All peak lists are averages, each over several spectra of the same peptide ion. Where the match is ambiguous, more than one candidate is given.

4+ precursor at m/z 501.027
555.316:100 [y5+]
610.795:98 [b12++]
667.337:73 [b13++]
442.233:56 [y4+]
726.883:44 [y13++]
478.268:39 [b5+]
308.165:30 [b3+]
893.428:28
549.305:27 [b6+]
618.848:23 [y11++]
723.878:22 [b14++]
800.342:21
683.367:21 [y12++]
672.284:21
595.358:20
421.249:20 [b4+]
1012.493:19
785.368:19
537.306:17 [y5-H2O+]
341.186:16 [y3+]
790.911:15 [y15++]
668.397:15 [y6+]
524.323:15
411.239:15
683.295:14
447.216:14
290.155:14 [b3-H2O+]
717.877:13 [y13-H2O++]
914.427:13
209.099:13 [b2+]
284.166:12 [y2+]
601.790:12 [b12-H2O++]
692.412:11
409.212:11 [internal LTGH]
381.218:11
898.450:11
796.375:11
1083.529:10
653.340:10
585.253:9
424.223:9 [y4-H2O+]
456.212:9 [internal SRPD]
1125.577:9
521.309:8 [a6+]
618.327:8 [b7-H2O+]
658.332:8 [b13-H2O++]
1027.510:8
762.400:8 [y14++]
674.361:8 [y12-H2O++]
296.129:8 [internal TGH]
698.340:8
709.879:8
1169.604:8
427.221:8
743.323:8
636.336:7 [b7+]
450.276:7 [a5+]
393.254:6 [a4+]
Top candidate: HAVLGASESRPDLILTGHK
Chance of being right: 99%
Not ruled out: none found
Monoisotopic mass: 2000.0803 Da

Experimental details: The sample material stems from Zea mays. Fragmentation technique: CID.